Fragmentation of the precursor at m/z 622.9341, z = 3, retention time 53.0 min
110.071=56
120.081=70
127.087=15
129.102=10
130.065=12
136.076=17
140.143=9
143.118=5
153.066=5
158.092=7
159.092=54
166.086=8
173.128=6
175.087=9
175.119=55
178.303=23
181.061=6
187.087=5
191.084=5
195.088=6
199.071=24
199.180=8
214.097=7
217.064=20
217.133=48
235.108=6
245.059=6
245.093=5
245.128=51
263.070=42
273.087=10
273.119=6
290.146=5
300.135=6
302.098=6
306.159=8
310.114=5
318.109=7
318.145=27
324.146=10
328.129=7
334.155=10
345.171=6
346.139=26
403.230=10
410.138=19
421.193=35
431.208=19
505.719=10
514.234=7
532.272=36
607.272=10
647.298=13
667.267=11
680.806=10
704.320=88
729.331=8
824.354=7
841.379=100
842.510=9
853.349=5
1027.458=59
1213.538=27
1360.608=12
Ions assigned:
ion	m/z
y1 +R	175.119
y2 +D	290.146
y3 +I	403.230
y4 +E	532.272
y5 +D	647.298
y6 +G	704.320
y7 +H	841.379
y7++	421.193
y8 +W	1027.458
y8++	514.234
y9 +W	1213.538
y9++	607.272
y10 +F	1360.608
y10++	680.806
y11++ +P	729.331
b2 +M[+15.9949]D	263.070
b3 +F	410.138
y1-NH3	158.092
y2-NH3	273.119
y7-NH3	824.354
y8-NH3++	505.719
b2-CH4SO	199.071
b2-H2O	245.059
b3-CH4SO	346.139
int(HG)	195.088
int(FP-CO)	217.133
int(FP)	245.128
int(GDE)	302.098
int(FW-CO)	306.159
int(HGD)	310.114
int(WH)	324.146
int(FW)	334.155
int(PFW)	431.208
imm. H	110.071
imm. F	120.081
imm. W	159.092
Proposed sequence: M[+15.9949]DFPFWWHGDEIDR (confidence 0.99)
Modifications: oxidation on M1
Elemental formula: C87H111N21O24S
Matched intensity: 78%
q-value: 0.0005
Observed mass: 1865.780 Da
Peptide ends: one end was not made by the enzyme
Residues the ladder does not order: M1-D2

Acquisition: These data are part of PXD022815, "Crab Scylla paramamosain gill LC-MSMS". The specimen is from Scylla paramamosain. Enzyme used for proteolysis: trypsin. Peptides were fragmented with HCD and the spectra were recorded on Orbitrap Fusion Lumos.